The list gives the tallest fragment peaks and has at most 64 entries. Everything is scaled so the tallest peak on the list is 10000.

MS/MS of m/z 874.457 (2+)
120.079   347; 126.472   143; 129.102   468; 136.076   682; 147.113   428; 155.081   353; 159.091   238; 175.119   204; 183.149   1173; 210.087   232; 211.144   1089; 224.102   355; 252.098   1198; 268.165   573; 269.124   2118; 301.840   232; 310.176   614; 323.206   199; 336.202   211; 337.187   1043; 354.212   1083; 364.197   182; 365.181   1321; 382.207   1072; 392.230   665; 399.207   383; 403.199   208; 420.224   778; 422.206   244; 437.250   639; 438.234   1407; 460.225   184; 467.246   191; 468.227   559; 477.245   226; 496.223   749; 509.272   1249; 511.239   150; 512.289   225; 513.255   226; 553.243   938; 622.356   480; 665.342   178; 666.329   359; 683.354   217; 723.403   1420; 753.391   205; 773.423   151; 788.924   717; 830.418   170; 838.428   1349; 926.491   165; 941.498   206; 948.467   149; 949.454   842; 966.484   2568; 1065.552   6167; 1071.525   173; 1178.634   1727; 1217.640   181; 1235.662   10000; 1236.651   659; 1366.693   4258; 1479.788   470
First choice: NGPLMGIVQDTLAGAYK
Est. probability: 0.99
Mods: none
Monoisotopic mass: 1746.8975 Da
Share of listed intensity explained: 85%
Backbone bonds with an ion: 14 of 16
From protein: DNA-directed RNA polymerase subunit (SMACR_05005, A0A8S9A4X7)
Location: 531-547
Species: Sordaria macrospora
Measured neutral mass: 1746.899 Da
Order not fixed by the main ion series: N1-G2, G14-A15
Fragment ions:
120.079   347 unassigned; 126.472   143 unassigned; 129.102   468 y1-H2O+; 136.076   682 Y immonium; 147.113   428 y1+; 155.081   353 int GP; 159.091   238 unassigned; 175.119   204 unassigned; 183.149   1173 int PL-CO; 210.087   232 unassigned; 211.144   1089 int PL; 224.102   355 unassigned; 252.098   1198 b3-NH3+; 268.165   573 int GPL; 269.124   2118 b3+; 301.840   232 unassigned; 310.176   614 y2+; 323.206   199 unassigned; 336.202   211 unassigned; 337.187   1043 unassigned; 354.212   1083 a4+; 364.197   182 b4-H2O+; 365.181   1321 b4-NH3+; 382.207   1072 b4+; 392.230   665 unassigned; 399.207   383 int GPLM; 403.199   208 unassigned; 420.224   778 y4-H2O+; 422.206   244 unassigned; 437.250   639 unassigned; 438.234   1407 y4+; 460.225   184 unassigned; 467.246   191 unassigned; 468.227   559 unassigned; 477.245   226 unassigned; 496.223   749 b5-NH3+; 509.272   1249 y5+; 511.239   150 unassigned; 512.289   225 int PLMGI; 513.255   226 unassigned; 553.243   938 b6-NH3+; 622.356   480 y6+; 665.342   178 b7-H2O+; 666.329   359 b7-NH3+; 683.354   217 b7+; 723.403   1420 y7+; 753.391   205 unassigned; 773.423   151 unassigned; 788.924   717 y15++; 830.418   170 unassigned; 838.428   1349 y8+; 926.491   165 unassigned; 941.498   206 unassigned; 948.467   149 unassigned; 949.454   842 y9-NH3+; 966.484   2568 y9+; 1065.552   6167 y10+; 1071.525   173 unassigned; 1178.634   1727 y11+; 1217.640   181 unassigned; 1235.662   10000 y12+; 1236.651   659 unassigned; 1366.693   4258 y13+; 1479.788   470 y14+

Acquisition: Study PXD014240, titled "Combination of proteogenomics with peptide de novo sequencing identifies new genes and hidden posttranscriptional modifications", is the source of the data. Organism(s): Sordaria macrospora. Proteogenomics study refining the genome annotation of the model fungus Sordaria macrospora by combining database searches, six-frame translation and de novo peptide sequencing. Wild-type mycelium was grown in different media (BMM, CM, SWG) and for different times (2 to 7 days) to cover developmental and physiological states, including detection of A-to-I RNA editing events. Conditions of this sample: strain: R19027 (wild type); genotype: wild type; genome: PRJNA391581; material: mycelium; time: 7 days; medium: BMM liquid medium; method: trypsin digestion, pH 8. Protein cleavage by trypsin.